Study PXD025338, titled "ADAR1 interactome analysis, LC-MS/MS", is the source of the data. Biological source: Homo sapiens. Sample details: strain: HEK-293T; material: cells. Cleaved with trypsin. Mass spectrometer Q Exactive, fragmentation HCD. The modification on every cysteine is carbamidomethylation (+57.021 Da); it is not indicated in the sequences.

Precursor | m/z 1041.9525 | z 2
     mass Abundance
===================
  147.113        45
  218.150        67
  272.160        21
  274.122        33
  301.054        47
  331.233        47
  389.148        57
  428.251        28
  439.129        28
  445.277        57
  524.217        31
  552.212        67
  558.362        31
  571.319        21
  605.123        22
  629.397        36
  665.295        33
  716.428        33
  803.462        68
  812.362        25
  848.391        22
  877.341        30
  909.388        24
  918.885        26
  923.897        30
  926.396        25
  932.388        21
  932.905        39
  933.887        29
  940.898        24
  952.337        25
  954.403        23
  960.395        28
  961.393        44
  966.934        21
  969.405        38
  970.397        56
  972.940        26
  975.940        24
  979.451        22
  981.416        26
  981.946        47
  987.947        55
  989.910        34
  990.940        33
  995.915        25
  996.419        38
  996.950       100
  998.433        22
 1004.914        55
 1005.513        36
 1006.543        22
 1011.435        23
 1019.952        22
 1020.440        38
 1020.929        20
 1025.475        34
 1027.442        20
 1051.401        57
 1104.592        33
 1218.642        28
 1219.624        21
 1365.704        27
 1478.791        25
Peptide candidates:
- ICDYLFNVSDSSALNLAK plus an iron(III) ion in place of three protons (+52.911 Da), site not determined (prob. 0.90)
Organism: Homo sapiens
Observed mass: 2081.890 Da
Fragment annotation:
| m/z | ion |
|---|---|
| 147.113 | y1 |
| 218.150 | y2 |
| 331.233 | y3 |
| 445.277 | y4 |
| 558.362 | y5 |
| 629.397 | y6 |
| 716.428 | y7 |
| 803.462 | y8 |
| 1005.513 | y10 |
| 1104.592 | y11 |
| 1218.642 | y12 |
| 1365.704 | y13 |
| 1478.791 | y14 |
| 274.122 | b2 |
| 605.123 | b4 |
| 428.251 | y4-NH3 |
| 272.160 | internal SAL |